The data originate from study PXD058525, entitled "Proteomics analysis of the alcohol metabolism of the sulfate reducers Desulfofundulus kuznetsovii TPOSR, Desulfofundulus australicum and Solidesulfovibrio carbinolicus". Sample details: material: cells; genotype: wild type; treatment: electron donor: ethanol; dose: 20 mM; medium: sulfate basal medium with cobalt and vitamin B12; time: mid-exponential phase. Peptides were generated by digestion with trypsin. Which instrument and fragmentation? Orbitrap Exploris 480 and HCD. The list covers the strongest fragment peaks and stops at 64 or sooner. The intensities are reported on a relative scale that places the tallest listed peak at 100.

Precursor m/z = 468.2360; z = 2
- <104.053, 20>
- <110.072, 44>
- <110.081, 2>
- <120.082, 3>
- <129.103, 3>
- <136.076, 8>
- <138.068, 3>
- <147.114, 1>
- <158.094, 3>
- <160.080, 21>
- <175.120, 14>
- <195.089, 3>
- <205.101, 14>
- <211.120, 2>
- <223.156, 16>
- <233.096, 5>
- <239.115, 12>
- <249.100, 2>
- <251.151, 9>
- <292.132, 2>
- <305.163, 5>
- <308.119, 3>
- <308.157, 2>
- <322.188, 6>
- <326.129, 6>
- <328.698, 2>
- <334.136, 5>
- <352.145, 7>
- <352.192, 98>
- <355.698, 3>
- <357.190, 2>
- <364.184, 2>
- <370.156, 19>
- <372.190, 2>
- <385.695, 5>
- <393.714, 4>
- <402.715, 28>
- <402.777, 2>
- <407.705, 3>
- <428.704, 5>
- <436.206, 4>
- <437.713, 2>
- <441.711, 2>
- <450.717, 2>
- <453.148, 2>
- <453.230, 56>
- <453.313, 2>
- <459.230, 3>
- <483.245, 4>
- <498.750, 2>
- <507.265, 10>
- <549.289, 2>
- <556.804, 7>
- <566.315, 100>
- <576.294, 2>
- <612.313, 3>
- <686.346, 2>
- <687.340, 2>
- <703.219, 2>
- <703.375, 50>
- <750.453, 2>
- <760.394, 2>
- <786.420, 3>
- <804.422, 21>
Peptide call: MTHIMFR (secure)
PTMs: none | Bond coverage: 6 of 6 | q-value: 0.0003 | Precursor neutral mass: 934.457 Da | Stretches of unproven order: none
Assigned peaks:
175.120,y1
322.188,y2
453.230,y3
566.315,y4
703.375,y5
352.192,y5++
804.422,y6
402.715,y6++
233.096,b2
370.156,b3
483.245,b4
158.094,y1-NH3
305.163,y2-NH3
436.206,y3-NH3
549.289,y4-NH3
686.346,y5-NH3
786.420,y6-H2O
393.714,y6-H2O++
352.145,b3-H2O
205.101,a2
459.230,precursor-H2O++
211.120,internal TH-CO
223.156,internal HI-CO
239.115,internal TH
251.151,internal HI
104.053,immonium M
110.072,immonium H
120.082,immonium F